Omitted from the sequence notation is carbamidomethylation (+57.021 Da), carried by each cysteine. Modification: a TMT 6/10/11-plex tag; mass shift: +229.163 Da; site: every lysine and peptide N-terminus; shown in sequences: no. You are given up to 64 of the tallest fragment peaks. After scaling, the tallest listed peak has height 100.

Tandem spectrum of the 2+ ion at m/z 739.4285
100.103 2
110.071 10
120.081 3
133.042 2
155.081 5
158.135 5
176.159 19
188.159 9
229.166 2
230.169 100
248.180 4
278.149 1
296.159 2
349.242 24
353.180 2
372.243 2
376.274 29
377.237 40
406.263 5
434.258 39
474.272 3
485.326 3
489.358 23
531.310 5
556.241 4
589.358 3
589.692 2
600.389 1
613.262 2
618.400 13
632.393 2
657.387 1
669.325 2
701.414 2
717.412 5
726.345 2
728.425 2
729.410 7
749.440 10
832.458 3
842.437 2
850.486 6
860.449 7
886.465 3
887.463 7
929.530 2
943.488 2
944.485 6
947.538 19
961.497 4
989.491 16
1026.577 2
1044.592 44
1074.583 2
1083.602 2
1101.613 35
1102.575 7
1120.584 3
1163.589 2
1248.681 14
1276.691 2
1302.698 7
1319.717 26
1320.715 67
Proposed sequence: FGPPTMELK (confidence 99%)
PTMs: only the fixed ones; Calculated mass: 1476.8416 Da; Mass error: +0.6 ppm; Explained intensity: 69%; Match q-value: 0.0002; Protein: Protein kinase domain-containing protein (NEMVEDRAFT_v1g205307, A7S1E1); Protein positions: 11-19; Taxon: Nematostella vectensis; Order not fixed by the main ion series: none
Peak labels: 120.081 [imm. F], 155.081 [GP internal], 230.169 [tag ion], 278.149 [PPT-H2O internal], 296.159 [PPT internal], 349.242 [a1+], 353.180 [GPPT internal], 376.274 [y1+], 377.237 [b1+], 406.263 [a2+], 434.258 [b2+], 474.272 [y6++], 489.358 [y2+], 531.310 [b3+], 556.241 [PPTME internal], 600.389 [y3-H2O+], 618.400 [y3+], 669.325 [PPTMEL internal], 701.414 [a5+], 729.410 [b5+], 749.440 [y4+], 832.458 [a6+], 842.437 [b6-H2O+], 850.486 [y5+], 860.449 [b6+], 929.530 [y6-H2O+], 947.538 [y6+], 961.497 [a7+], 989.491 [b7+], 1026.577 [y7-H2O+], 1044.592 [y7+], 1074.583 [a8+], 1083.602 [y8-H2O+], 1101.613 [y8+], 1102.575 [b8+]

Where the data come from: organism=Nematostella vectensis. Experimental condition: material: decellularized mesoglea (extracellular matrix). Proteolysis: trypsin. The instrument in this experiment was Q Exactive.